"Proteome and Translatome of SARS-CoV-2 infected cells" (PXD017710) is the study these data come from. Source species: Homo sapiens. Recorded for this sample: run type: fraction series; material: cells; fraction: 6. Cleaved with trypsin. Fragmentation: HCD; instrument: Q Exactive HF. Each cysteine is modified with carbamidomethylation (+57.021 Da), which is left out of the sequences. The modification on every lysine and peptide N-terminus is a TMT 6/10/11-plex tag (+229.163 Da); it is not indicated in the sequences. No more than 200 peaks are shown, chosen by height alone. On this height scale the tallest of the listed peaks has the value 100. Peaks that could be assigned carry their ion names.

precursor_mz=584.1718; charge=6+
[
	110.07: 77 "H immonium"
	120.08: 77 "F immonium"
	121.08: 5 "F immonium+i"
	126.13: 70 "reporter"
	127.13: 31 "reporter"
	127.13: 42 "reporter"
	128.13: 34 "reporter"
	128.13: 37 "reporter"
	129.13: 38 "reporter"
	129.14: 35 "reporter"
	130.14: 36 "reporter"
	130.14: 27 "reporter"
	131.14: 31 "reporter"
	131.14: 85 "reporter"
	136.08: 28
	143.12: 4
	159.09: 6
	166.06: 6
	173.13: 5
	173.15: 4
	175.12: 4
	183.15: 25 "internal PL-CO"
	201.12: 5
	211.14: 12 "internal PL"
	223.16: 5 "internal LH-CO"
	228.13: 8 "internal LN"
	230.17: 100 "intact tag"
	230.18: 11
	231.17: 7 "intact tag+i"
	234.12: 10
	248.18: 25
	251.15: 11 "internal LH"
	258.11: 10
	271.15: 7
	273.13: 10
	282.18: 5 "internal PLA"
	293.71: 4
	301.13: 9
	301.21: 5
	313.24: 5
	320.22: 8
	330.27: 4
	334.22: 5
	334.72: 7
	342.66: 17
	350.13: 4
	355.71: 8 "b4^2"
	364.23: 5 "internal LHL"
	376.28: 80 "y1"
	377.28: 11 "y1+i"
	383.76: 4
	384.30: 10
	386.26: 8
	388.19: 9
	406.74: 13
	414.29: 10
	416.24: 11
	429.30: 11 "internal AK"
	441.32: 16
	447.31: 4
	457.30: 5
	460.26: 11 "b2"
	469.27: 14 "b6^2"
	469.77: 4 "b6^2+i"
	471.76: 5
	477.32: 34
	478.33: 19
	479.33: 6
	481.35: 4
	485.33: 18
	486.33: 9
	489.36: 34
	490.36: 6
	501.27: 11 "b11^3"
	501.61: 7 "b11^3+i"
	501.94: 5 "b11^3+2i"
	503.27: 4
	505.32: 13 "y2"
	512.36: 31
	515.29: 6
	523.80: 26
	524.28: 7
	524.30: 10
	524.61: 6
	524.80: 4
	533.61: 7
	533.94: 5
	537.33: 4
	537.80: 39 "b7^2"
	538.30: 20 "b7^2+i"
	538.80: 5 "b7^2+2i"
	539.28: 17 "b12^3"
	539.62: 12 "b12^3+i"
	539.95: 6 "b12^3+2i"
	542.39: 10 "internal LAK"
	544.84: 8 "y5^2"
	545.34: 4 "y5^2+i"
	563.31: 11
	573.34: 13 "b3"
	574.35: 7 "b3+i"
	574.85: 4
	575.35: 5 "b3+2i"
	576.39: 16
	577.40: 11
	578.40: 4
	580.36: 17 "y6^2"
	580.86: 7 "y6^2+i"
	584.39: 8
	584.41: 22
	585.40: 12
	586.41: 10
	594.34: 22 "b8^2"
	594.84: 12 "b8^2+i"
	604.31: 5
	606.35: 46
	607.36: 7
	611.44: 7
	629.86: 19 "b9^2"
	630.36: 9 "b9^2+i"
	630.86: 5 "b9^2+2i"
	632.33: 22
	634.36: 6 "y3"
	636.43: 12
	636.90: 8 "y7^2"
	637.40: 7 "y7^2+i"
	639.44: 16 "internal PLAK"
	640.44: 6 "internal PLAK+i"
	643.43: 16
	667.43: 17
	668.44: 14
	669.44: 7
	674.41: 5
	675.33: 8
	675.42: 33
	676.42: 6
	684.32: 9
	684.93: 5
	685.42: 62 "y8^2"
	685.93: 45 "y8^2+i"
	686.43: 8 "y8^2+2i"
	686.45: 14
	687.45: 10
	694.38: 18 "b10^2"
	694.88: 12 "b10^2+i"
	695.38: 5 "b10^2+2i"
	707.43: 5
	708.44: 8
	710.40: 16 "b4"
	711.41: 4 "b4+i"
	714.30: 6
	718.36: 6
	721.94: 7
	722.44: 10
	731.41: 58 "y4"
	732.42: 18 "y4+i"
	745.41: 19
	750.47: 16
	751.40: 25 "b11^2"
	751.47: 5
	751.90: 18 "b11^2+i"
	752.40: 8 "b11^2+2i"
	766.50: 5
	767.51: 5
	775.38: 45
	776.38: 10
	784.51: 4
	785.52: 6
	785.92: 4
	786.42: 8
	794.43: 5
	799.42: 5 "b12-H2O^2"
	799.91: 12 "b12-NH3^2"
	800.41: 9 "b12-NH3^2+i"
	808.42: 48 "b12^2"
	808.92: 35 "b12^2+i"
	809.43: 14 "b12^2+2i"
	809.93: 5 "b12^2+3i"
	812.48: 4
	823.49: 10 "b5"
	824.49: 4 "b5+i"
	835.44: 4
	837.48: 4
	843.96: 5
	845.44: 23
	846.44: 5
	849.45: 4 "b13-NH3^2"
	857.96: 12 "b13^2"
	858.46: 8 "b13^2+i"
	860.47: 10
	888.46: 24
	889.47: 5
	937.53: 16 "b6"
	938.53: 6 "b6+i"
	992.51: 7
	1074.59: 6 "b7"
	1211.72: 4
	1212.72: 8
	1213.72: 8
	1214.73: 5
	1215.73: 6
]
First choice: TELHLNHLAENNVFGIVPLAKPEEK
Assignment confidence: confident
PTMs: only the fixed ones
Chemical formula: C151[13C]12H262N37[15N]3O44
Explained intensity: 60%
Bonds covered: 20 of 24
Protein match: Unconventional myosin-XVIIIa (MYO18A, Q92614)
Residues: 611-635
Order taken from the database: T1-E2, F14-V17
Likely interfering peptide: AIAVTVQEMVTK, 3+, precursor 583.35. Ions: b2 414.29, y2 477.32, b3 485.33, y3 576.39, b4 584.39, y4 707.43, b6 784.51